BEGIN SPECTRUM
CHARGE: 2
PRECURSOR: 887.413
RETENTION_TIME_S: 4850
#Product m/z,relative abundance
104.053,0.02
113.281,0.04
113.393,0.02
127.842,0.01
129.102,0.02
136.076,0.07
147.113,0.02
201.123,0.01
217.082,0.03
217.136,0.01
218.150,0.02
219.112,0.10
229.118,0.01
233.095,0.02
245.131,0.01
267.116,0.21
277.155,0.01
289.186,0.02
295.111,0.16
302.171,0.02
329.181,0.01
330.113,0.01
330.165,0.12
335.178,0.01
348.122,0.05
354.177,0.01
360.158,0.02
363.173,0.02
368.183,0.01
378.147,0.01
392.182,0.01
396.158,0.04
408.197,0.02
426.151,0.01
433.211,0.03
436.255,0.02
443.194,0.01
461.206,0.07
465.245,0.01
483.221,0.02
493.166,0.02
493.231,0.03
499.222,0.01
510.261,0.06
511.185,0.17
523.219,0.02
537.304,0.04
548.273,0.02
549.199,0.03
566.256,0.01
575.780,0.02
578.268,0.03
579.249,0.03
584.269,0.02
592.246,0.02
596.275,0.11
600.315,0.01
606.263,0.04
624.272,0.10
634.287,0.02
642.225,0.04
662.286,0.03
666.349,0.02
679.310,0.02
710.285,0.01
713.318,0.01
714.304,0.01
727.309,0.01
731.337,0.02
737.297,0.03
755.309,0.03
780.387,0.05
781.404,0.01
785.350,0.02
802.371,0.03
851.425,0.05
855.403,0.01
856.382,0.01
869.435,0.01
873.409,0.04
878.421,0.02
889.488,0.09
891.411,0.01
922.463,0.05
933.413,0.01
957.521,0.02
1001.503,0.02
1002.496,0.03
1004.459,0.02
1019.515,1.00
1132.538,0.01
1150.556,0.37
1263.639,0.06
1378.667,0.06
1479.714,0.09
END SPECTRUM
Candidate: YMTDIMPAANETFAAK
Probability: 0.99
Other contenders: none found
Chemical formula: C78H120N18O25S2 | Calculated mass: 1772.8113 Da | Matched intensity: 79% | Observed mass: 1772.811 Da | Stretches of unproven order: Y1-M2
Fragment ions:
ion	m/z
y10	1019.515
y11	1150.556
a2	267.116
b4	511.185
b2	295.111
int(TDI)	330.165
a5	596.275
int(FA)	219.112
b5	624.272
y14	1479.714
int(MTDI)	461.206
imm. Y	136.076
y12	1263.639
y13	1378.667
y10^2+	510.261
int(MTD)	348.122
y8	851.425
y7	780.387
y9	922.463
b3	396.158
y5	537.304
b5-18	606.263
b6-18	737.297
b6	755.309
int(TD)	217.082
y10-17	1002.496
y2	218.150
y4	436.255
y1	147.113
y10-18	1001.503
int(PAANE)	483.221
y11^2+	575.780
y1-18	129.102
int(PAANET)	584.269
y6	666.349
imm. M	104.053
y3	289.186
int(DIM)	360.158
int(MT)	233.095
int(PAAN)	354.177
int(DI)	229.118
y11-18	1132.538
int(MTD-18)	330.113
b3-18	378.147
int(IM)	245.131
int(IM-28)	217.136
y2-17	201.123

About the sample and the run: Peptides were produced with trypsin as the protease. Precursors were fragmented using HCD; instrument: Orbitrap Exploris 480.